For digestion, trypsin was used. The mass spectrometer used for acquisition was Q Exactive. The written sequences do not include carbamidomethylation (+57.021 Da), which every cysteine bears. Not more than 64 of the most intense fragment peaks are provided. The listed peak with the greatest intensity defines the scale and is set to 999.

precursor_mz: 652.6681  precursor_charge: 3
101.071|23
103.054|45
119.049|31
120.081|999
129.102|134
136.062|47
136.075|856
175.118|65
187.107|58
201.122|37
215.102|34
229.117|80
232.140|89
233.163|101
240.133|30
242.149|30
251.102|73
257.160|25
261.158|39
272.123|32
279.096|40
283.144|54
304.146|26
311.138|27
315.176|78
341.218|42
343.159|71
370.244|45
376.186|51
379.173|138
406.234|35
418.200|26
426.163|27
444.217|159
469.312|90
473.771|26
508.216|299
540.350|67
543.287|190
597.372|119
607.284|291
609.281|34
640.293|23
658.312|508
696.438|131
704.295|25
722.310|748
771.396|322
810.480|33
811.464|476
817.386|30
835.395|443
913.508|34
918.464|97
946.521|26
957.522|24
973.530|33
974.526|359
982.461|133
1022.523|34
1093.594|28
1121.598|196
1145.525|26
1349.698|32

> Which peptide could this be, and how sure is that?
KQLVAGVN[Deamidated]YFLDVEM[Oxidation]GR
Confidence: almost certain, 99%

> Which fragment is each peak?
175.118: y1 +R, 232.140: y2 +G, 379.173: y3 +M[Oxidation], 508.216: y4 +E, 607.284: y5 +V, 304.146: y5++, 722.310: y6 +D, 835.395: y7 +L, 418.200: y7++, 982.461: y8 +F, 1145.525: y9 +Y, 257.160: b2 +KQ, 370.244: b3 +L, 469.312: b4 +V, 540.350: b5 +A, 597.372: b6 +G, 696.438: b7 +V, 811.464: b8 +N[Deamidated], 406.234: b8++, 974.526: b9 +Y, 1121.598: b10 +F, 1349.698: b12 +LD, 315.176: y3-CH4SO, 444.217: y4-CH4SO, 543.287: y5-CH4SO, 658.312: y6-CH4SO, 704.295: y6-H2O, 771.396: y7-CH4SO, 817.386: y7-H2O, 918.464: y8-CH4SO, 240.133: b2-NH3, 120.081: b2-H2O++, 1093.594: a10, 187.107: int(VN[Deamidated]-CO), 201.122: int(LD-CO), 215.102: int(VN[Deamidated]), 229.117: int(LD), 233.163: int(FL-CO), 242.149: int(QL), 251.102: int(N[Deamidated]Y-CO), 261.158: int(FL), 272.123: int(GVN[Deamidated]), 279.096: int(N[Deamidated]Y), 283.144: int(YF-CO), 311.138: int(YF), 341.218: int(QLV), 343.159: int(AGVN[Deamidated]), 376.186: int(FLD), 426.163: int(N[Deamidated]YF), 101.071: immonium Q, 136.075: immonium Y

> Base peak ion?
The identity of the m/z 120.081 peak is b2-H2O++: the first 2 residues (KQ), charge 2+ after loss of water.